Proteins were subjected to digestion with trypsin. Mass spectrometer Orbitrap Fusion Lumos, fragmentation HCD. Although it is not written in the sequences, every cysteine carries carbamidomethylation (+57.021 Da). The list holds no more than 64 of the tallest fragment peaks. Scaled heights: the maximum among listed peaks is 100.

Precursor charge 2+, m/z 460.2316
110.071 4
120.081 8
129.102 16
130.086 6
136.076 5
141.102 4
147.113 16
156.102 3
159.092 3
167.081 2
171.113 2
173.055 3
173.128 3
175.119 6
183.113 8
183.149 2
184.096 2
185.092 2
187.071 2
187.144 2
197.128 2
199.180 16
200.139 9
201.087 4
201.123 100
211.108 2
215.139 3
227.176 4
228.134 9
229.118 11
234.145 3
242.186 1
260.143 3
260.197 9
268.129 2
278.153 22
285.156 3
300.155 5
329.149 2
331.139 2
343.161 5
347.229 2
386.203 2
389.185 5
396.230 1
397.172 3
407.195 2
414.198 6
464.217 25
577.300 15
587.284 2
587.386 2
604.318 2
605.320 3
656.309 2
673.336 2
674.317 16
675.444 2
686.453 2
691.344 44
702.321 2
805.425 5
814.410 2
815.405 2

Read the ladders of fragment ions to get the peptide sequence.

Precursor at m/z 460.2316 and 2+, hence neutral mass 918.449 Da.

In the y series, reading runs from the C-terminus and begins at water plus a proton (19.018):
y1 147.113: +128.095 = K
y2 278.153: +131.040 = M
y3 407.195: +129.042 = E
y4 464.217: +57.022 = G
y5 577.300: +113.083 = L/I
y6 691.344: +114.044 = N
Last y -> MH+ (whole peptide): 228.11 = a gap consistent with D + L/I, or E + V, or M + P

b ladder from the N-terminus, baseline proton = 1.007:
b2 229.118: +228.111 = a gap consistent with D + L/I, or E + V, or M + P
b3 343.161: +114.043 = N

The steps fix [228.111 Da]NLGEMK, where a mass stands for residues that they leave open. Each L may be isoleucine.

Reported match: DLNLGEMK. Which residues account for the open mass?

DL accounts for the 228.111 gap (calc. 228.111).
Peptide mass: 918.448 Da (calculated).

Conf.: 0.99
Annotation: 129.10 -> y1-H2O, 130.09 -> y1-NH3, 147.11 -> y1, 171.11 -> internal LG, 187.07 -> internal GE, 200.14 -> internal LN-CO, 201.12 -> a2, 211.11 -> b2-H2O, 228.13 -> internal LN, 229.12 -> b2, 260.14 -> y2-H2O, 278.15 -> y2, 285.16 -> internal NLG, 300.16 -> internal LGE, 343.16 -> b3, 389.19 -> y3-H2O, 407.20 -> y3, 414.20 -> internal NLGE, 464.22 -> y4, 577.30 -> y5, 673.34 -> y6-H2O, 674.32 -> y6-NH3, 691.34 -> y6